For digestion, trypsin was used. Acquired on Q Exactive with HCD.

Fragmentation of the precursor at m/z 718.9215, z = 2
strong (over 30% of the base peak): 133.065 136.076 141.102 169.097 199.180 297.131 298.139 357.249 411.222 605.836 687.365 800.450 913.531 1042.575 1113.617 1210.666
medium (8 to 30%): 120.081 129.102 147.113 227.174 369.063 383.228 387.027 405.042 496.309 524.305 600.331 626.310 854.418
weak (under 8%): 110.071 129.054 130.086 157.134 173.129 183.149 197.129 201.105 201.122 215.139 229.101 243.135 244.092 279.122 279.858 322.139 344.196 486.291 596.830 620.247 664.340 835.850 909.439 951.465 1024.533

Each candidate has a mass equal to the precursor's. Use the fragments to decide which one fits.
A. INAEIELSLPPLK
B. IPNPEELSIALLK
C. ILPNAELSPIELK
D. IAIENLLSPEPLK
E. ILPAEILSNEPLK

(E)
Match counts for b and y ions: 2 for A, 1 for B, 5 for C, 3 for D and 13 for E.

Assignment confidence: firm, 99%
Assignments: {"129.102": "y1-18", "130.086": "y1-17", "141.102": "PA-28 internal", "147.113": "y1", "169.097": "PA internal", "173.129": "LS-28 internal", "199.180": "a2", "201.122": "LS internal", "215.139": "EI-28 internal", "227.174": "b2", "243.135": "EI internal", "244.092": "NE internal", "298.139": "PAE internal", "357.249": "y3", "411.222": "LPAE internal", "486.291": "y4", "496.309": "a5", "524.305": "b5", "596.830": "y11-18^2", "600.331": "y5", "605.836": "y11^2", "687.365": "y6", "800.450": "y7", "913.531": "y8", "1042.575": "y9", "1113.617": "y10", "1210.666": "y11"}